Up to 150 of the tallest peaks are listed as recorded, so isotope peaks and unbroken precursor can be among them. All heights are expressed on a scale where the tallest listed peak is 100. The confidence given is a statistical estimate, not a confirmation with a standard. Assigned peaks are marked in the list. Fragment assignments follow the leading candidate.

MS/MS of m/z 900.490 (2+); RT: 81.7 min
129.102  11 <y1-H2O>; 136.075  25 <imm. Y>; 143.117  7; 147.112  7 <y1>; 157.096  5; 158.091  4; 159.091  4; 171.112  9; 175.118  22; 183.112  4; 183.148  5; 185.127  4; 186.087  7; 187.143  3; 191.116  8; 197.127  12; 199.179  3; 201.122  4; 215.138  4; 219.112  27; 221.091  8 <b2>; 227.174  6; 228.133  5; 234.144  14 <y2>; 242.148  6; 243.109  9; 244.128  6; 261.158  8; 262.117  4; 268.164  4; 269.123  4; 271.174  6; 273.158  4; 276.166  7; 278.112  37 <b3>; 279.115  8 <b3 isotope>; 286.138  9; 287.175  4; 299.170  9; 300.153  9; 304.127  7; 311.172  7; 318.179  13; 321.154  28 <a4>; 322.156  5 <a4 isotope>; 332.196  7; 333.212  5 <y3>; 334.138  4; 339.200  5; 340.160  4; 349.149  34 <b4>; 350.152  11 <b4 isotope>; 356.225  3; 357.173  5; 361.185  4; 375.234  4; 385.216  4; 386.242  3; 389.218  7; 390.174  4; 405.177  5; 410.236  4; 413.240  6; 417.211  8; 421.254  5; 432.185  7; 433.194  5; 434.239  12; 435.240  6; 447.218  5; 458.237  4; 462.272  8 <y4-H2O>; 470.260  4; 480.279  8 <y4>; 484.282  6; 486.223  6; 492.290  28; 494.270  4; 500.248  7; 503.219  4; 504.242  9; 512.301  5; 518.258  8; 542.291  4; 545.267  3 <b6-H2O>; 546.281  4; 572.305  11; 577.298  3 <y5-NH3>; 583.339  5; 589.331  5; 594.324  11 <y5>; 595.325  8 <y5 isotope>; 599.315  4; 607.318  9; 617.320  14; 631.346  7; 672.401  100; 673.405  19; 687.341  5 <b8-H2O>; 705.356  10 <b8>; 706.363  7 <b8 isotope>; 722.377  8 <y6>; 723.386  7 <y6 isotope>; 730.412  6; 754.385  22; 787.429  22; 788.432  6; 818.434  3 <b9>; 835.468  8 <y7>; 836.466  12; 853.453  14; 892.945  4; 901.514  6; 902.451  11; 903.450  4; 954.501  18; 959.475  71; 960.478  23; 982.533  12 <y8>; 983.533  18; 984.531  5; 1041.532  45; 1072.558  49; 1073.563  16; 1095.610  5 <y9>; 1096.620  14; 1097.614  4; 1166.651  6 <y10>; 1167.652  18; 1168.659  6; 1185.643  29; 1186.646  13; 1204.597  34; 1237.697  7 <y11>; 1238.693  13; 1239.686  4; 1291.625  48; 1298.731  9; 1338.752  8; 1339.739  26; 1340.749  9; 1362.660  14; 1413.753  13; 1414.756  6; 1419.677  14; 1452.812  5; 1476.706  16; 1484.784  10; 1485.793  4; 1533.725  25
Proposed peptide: YGGAITAALFLQNFVSK, very high
Formula: C85H130N20O23; Calculated monoisotopic mass: 1798.9618 Da; Intensity explained: 19%; Backbone bonds with an ion: 14 of 16; Source protein: Cytosol aminopeptidase domain-containing protein (PTTT1_LOCUS52134, A0A8J9XCY1); Protein's organism: Phaeodactylum tricornutum; Observed mass: 1798.965 Da; Order not fixed by the main ion series: Y1-G2, I5-T6

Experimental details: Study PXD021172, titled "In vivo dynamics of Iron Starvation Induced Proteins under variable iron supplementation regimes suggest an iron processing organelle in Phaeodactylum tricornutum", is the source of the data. The biological material was derived from Phaeodactylum tricornutum. Digest: trypsin. Run on Q Exactive Plus.